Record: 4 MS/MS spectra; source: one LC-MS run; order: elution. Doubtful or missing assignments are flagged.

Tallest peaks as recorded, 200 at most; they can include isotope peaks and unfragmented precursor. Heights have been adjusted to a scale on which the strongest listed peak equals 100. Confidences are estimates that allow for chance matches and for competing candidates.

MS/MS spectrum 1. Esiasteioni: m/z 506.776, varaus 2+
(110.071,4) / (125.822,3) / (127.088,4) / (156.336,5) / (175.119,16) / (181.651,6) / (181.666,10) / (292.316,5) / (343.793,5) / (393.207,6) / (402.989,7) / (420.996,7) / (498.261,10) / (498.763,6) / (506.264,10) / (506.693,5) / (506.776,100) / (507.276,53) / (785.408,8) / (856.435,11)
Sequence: no reliable match

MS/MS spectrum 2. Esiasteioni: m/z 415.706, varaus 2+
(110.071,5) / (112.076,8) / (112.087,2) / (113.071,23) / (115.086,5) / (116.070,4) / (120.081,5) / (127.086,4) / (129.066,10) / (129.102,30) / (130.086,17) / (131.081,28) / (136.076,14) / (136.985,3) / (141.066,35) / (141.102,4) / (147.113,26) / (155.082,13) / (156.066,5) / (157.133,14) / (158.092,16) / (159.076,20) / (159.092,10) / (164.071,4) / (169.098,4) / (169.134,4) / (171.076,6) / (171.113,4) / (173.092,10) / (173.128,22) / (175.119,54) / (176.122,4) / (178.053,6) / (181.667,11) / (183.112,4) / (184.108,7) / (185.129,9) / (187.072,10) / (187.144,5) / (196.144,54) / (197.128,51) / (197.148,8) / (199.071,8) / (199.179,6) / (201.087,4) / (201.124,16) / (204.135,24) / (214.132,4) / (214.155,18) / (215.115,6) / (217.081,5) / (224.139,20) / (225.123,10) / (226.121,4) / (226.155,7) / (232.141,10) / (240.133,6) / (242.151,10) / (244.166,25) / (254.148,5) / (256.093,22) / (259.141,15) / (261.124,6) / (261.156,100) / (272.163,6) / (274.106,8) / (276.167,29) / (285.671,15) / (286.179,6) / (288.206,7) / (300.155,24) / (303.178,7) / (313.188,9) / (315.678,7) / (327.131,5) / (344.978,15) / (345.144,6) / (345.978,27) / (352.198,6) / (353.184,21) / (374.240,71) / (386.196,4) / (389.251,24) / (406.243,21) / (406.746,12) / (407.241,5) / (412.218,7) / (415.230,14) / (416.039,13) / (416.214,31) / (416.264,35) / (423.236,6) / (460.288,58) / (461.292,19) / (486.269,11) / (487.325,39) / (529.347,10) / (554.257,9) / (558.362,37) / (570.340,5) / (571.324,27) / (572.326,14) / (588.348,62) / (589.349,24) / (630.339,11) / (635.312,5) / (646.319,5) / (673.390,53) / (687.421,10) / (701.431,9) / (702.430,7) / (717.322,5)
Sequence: no peptide assigned
Some peaks fit a peptide that may have been co-isolated: GTDALIGGK, 2+, precursor 416.23. Ions: y1 147.113, b2 159.076, y2 204.135, y3 261.156, b3 274.106, y4 374.240, y5 487.325, y6 558.362, y7 673.390

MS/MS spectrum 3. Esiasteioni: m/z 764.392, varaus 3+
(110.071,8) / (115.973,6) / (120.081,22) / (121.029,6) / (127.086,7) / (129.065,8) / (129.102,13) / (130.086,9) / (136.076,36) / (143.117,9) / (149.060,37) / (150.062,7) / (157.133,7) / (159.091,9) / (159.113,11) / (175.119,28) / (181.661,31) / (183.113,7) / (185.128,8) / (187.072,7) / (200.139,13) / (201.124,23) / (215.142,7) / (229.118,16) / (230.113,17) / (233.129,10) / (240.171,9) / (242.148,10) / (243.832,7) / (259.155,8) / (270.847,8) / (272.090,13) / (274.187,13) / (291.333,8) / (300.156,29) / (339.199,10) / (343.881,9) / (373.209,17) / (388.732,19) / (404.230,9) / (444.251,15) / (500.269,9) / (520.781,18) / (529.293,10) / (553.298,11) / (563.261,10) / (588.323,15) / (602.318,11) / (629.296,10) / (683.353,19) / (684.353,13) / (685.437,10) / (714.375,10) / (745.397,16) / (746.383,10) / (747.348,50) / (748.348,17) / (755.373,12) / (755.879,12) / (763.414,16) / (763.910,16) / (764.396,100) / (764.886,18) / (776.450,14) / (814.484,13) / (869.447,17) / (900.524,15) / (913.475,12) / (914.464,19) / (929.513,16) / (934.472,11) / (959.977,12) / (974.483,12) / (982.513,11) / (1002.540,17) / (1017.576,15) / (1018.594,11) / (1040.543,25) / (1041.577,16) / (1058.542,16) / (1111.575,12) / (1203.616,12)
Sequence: none found

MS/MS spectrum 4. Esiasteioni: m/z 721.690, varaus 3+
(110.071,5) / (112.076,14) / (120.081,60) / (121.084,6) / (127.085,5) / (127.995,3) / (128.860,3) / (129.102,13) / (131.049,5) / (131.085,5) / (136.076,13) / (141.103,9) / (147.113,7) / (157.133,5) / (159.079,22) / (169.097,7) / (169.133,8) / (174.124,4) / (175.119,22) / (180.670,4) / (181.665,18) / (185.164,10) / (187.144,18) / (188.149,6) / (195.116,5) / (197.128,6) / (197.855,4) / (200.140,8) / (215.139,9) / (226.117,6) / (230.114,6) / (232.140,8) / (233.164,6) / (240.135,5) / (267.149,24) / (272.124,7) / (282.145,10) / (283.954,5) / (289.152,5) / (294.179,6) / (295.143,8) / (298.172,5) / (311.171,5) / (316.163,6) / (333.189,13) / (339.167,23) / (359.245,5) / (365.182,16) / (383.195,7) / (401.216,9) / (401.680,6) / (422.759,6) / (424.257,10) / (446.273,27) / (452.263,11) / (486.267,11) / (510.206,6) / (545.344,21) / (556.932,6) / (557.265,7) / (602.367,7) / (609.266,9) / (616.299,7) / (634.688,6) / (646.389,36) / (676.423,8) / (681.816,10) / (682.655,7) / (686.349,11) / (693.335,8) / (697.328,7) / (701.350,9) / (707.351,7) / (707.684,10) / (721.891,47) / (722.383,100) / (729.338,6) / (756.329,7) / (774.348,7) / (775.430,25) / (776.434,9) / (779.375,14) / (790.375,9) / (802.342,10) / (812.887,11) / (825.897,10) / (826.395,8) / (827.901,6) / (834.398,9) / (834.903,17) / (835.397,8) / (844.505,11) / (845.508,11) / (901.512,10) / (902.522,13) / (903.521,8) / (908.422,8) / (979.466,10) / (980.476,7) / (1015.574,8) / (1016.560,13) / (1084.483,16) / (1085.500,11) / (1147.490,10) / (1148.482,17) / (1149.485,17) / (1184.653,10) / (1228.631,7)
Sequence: no peptide assigned

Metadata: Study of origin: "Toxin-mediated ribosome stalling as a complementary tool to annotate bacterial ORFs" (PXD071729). This sample is of Mycobacterium tuberculosis H37Rv origin. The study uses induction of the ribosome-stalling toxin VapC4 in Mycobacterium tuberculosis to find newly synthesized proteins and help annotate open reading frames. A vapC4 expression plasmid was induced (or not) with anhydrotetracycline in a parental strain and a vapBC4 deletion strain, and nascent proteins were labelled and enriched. The digestion used trypsin. Run on Orbitrap Eclipse.